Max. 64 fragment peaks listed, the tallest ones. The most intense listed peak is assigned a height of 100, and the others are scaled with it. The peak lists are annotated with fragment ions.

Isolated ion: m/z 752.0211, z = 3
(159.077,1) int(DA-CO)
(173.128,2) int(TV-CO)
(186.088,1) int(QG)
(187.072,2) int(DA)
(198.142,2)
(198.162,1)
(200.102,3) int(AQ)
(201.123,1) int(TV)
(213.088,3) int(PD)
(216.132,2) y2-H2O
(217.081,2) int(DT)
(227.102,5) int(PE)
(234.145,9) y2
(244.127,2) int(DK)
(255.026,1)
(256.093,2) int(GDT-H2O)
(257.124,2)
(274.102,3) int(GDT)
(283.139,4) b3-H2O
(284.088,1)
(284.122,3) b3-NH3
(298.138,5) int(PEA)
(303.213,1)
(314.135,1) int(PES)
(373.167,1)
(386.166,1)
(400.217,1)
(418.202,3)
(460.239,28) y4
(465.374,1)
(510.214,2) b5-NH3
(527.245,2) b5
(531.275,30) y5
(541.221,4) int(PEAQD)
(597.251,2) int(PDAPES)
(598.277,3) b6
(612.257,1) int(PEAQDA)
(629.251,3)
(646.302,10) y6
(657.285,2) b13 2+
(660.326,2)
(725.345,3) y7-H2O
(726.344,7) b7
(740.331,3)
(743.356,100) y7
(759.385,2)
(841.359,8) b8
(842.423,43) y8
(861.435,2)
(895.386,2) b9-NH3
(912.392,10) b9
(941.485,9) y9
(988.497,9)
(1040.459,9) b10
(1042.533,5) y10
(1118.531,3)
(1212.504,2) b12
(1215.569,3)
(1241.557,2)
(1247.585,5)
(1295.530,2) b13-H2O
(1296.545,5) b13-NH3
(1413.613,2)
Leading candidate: GDKPEAQDAQGDTVVPDAPESK
Confidence in the match: very strong, 99%
Could also be: none
Mods: none
Theoretical neutral mass: 2253.0397 Da
Mass error: +0.8 ppm
Explained intensity: 87%
Bonds covered: 14 of 21
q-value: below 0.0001
Source protein: K Homology domain-containing protein (SMACR_04885, A0A8S8ZYY1)
Position in protein: 78-99
Organism: Sordaria macrospora
Order not shown by the fragments: G1-E5, G11-D12, P19-E20, S21-K22
Further peaks fit a co-eluting peptide: AGQEEGATVEIGGER (2+, m/z 751.86): b3 at 257.124, b4 at 386.166, y4 at 418.202, y6 at 660.326, y10 at 988.497

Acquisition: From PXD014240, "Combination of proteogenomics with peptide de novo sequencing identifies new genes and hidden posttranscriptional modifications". organism=Sordaria macrospora. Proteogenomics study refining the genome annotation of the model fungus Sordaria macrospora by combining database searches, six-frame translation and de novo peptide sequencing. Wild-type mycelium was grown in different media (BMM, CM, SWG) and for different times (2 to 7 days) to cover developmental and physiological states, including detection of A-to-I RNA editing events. Sample details: strain: R19027 (wild type); genotype: wild type; genome: PRJNA391581; material: mycelium; time: 7 days; medium: BMM liquid medium; method: trypsin digestion, pH 8. Proteolysis was carried out with trypsin.